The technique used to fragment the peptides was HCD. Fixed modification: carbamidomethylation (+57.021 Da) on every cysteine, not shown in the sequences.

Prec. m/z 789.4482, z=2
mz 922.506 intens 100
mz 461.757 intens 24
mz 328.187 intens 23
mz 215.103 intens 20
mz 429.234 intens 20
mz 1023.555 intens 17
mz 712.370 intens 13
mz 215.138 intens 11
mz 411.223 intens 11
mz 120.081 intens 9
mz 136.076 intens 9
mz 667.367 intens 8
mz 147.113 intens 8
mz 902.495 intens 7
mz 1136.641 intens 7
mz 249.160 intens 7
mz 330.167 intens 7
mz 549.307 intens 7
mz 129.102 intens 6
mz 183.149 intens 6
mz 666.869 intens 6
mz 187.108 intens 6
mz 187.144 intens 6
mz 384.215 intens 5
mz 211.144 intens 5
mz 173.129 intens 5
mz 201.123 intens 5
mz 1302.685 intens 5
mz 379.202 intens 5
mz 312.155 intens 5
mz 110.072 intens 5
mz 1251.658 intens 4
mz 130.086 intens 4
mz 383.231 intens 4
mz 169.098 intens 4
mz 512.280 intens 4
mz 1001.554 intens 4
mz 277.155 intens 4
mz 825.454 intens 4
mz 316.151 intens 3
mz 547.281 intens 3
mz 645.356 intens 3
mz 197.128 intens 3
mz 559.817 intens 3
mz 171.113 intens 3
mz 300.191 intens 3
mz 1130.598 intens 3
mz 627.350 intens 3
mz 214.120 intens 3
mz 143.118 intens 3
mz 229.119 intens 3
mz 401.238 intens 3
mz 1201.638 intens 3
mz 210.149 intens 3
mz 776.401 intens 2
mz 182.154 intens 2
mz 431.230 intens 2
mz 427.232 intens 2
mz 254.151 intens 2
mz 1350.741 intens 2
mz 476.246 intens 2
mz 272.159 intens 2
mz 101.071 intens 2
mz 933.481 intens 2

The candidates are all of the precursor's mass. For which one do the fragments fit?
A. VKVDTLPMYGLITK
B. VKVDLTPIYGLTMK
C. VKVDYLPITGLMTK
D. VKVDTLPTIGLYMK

The answer is B.

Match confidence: 90%
Annotated peaks: 129.102 (y1-H2O), 130.086 (y1-NH3), 136.076 (immonium Y), 143.118 (int(GL-CO)), 147.113 (y1), 171.113 (int(GL)), 187.108 (int(VD-CO)), 187.144 (int(LT-CO)), 197.128 (int(LT-H2O)), 201.123 (int(DL-CO)), 211.144 (b2-NH3), 215.103 (int(VD)), 215.138 (int(LT)), 229.119 (int(DL)), 249.160 (int(IY-CO)), 254.151 (int(GLT-H2O)), 272.159 (int(GLT)), 277.155 (int(IY)), 312.155 (int(DLT-H2O)), 328.187 (int(VDL)), 330.167 (int(DLT)), 379.202 (y3), 429.234 (int(VDLT)), 431.230 (int(PIYG)), 461.757 (y8 2+), 512.280 (y9 2+), 549.307 (y5), 559.817 (y10-H2O 2+), 645.356 (int(PIYGLT)), 666.869 (y12-H2O 2+), 667.367 (y12-H2O 2+ iso1), 712.370 (y6), 825.454 (y7), 922.506 (y8), 1023.555 (y9), 1136.641 (y10), 1251.658 (y11), 1350.741 (y12)